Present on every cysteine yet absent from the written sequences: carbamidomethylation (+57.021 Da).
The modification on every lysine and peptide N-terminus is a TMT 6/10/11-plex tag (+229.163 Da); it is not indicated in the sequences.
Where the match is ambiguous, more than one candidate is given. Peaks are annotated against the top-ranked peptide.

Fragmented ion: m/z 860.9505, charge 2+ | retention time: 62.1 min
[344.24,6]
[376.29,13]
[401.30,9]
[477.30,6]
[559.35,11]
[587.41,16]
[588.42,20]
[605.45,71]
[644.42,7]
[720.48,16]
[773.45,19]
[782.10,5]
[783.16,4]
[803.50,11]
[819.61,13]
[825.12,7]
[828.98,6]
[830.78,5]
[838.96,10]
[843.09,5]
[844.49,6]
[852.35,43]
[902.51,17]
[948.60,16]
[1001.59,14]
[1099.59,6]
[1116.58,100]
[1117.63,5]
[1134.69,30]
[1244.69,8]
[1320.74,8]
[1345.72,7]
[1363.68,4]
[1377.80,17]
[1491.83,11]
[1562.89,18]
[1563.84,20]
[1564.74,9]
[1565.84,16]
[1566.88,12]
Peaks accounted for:
b1 344.24
y1 376.29
b2 401.30
y2 477.30
a3 559.35
b3 587.41
y3-NH3 588.42
y3 605.45
b4 644.42
y4 720.48
b5 773.45
y5 819.61
precursor-H2O(2+) 852.35
b6 902.51
y6 948.60
b7 1001.59
b8-NH3 1099.59
b8 1116.58
y8 1134.69
b9 1244.69
y9 1320.74
b10 1345.72
y10 1377.80
Rank 1: NGWGEEVDQTK
Probability correct: 0.99
Chemical formula: C69[13C]8H119N17[15N]2O25; Mass error: +1.8 ppm; Matched intensity: 75%; Backbone bonds with an ion: 10 of 10; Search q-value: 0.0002; Observed mass: 1719.886 Da; Residues whose order the peaks leave open: none

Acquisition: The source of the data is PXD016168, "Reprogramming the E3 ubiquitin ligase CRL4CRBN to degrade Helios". Sample organism: Homo sapiens. Proteins were subjected to digestion with trypsin. These are CID spectra acquired on Orbitrap Fusion Lumos. The fragment scans are low resolution (about ±0.5 m/z).